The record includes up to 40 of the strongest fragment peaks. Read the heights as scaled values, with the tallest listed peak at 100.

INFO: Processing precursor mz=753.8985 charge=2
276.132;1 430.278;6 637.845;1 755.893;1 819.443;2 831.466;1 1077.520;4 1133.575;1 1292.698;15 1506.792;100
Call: VDQLTAQLADLAAR and a sodium ion in place of a proton (+21.982 Da), position not fixed by the fragments - 0.40
Precursor neutral mass: 1505.782 Da
Fragment matches: 430.28 [y4]; 637.85 [y12-H2O++]; 1077.52 [b10]; 1292.70 [y12]; 1506.79 [p]

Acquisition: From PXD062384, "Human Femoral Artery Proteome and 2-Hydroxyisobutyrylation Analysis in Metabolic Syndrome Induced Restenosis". Species sampled: Homo sapiens. Enzyme: trypsin. Run on timsTOF Pro. The software merged each recognised isotope cluster into one peak at charge 1.